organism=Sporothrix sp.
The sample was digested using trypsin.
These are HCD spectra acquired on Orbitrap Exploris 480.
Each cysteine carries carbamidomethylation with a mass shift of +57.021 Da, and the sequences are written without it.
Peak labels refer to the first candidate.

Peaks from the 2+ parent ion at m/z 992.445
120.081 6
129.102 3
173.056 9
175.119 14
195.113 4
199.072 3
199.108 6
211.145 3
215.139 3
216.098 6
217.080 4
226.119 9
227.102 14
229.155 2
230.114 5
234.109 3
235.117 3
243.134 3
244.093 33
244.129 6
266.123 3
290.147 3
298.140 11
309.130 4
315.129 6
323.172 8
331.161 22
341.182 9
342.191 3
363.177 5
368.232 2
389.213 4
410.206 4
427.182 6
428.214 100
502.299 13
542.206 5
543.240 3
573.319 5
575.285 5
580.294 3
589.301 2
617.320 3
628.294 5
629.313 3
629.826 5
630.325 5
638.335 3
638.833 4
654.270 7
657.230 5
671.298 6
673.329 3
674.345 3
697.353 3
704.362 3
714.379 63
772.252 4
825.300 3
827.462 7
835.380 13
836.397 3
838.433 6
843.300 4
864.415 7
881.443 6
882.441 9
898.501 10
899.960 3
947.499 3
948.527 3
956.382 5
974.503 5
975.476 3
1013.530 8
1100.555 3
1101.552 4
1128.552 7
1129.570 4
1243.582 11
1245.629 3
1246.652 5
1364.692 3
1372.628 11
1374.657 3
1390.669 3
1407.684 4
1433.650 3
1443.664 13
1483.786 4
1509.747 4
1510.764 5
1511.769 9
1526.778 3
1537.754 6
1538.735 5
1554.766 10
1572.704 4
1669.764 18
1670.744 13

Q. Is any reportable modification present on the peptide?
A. No, there is none to report.

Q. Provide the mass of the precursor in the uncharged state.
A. (m/z − 1.00728) × 2 = 1982.875 Da.

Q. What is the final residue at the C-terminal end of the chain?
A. Residue: arginine (R).

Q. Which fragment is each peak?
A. [(175.119, "y1+"), (290.147, "y2+"), (389.213, "y3+"), (502.299, "y4+"), (617.320, "y5+"), (714.379, "y6+"), (827.462, "y7+"), (898.501, "y8+"), (1013.530, "y9+"), (1128.552, "y10+"), (1243.582, "y11+"), (1372.628, "y12+"), (1443.664, "y13+"), (1572.704, "y14+"), (1669.764, "y15+"), (835.380, "y15++"), (173.056, "b2+"), (244.093, "b3+"), (315.129, "b4+"), (697.353, "y6-NH3+"), (216.098, "a3+"), (298.140, "internal APE"), (427.182, "internal PEAE"), (542.206, "internal PEAED")]

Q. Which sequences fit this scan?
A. DGAAPEAEDDDAIPDLVDR (near certain, 99%)

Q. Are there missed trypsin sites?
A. None present.